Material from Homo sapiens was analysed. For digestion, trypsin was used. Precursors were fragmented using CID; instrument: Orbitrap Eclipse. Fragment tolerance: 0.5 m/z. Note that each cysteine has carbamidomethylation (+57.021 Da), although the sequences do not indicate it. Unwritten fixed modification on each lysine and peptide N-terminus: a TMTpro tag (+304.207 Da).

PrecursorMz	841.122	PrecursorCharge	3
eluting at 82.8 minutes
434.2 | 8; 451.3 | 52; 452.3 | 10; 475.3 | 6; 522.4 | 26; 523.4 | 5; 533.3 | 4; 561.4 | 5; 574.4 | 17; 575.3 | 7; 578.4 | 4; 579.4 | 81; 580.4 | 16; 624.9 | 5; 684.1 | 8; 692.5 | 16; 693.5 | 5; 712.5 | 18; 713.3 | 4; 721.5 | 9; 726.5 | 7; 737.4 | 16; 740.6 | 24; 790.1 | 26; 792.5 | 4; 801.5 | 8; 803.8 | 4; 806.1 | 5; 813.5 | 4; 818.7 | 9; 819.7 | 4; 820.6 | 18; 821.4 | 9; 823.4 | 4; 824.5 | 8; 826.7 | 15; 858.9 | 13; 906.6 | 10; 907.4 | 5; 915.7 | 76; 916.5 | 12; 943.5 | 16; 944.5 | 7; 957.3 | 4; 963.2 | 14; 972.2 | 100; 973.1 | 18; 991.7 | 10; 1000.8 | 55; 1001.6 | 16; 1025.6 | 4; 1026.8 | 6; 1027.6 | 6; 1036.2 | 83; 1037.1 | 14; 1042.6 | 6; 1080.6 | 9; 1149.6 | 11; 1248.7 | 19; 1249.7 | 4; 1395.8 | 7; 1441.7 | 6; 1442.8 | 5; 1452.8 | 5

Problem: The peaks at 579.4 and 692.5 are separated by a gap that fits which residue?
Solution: The two peaks differ by 113.1; this matches leucine or isoleucine (L/I), residue mass 113.1.

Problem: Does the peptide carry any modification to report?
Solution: No reportable modification.

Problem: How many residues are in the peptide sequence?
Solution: The peptide has 19 residues.

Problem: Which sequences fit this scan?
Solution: GIVYSGGSSDTICDLLGAK
Confidence: 0.99

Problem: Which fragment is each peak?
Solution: 434.2 is y1-17; 451.3 is y1; 452.3 is y1 isotope; 475.3 is b2; 522.4 is y2; 523.4 is y2 isotope; 561.4 is y3-18; 574.4 is b3; 575.3 is b3 isotope; 579.4 is y3; 580.4 is y3 isotope; 692.5 is y4; 693.5 is y4 isotope; 712.5 is b12-18^2+; 721.5 is b12^2+; 737.4 is b4; 801.5 is b13^2+; 824.5 is b5; 858.9 is b14^2+; 906.6 is b15-18^2+; 915.7 is b15^2+; 963.2 is b16-18^2+; 972.2 is b16^2+; 991.7 is b17-18^2+; 1000.8 is b17^2+; 1025.6 is b8; 1036.2 is b18^2+; 1080.6 is y7; 1441.7 is b12; 1442.8 is b12 isotope

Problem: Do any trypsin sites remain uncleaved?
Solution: Count: 0.

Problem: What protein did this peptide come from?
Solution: Cytosolic purine 5'-nucleotidase (NT5C2, P49902), residues 324 to 342.